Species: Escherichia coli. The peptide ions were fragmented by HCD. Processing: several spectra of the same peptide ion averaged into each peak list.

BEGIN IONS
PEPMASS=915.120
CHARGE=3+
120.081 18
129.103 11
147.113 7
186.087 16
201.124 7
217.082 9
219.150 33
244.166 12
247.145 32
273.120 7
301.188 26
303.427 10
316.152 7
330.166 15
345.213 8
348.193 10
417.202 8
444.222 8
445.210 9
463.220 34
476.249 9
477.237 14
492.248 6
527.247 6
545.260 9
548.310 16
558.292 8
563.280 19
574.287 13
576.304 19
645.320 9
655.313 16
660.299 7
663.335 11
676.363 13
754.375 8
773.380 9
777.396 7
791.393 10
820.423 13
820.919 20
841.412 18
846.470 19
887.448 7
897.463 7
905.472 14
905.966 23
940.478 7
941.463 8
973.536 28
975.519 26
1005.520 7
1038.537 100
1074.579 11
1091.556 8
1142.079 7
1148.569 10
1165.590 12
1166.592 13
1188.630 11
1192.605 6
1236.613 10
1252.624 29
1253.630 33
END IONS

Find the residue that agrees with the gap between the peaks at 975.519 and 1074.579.
The gap equals 99.060 and corresponds to valine (V), which has a residue mass of 99.068.

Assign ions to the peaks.
975.519: y_9
905.966: y_16++ M+1
846.470: y_8
563.280: y_5
186.087: b_2
905.472: y_16++
676.363: y_6
1074.579: y_10
129.103: y_1-H2O
791.393: y_14-H2O++
476.249: y_4
1091.556: y_20++
1142.079: y_21++
1005.520: y_18++
147.113: y_1
273.120: b_3
1192.605: y_22++

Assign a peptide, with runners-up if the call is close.
ANSSTTTAAEPLKM[Oxidation]SYVEGLLSSNQK
Assignment confidence: 99%
Could also be: none

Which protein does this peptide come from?
Phosphate acetyltransferase (pta, P0A9M8), residues 59 to 84.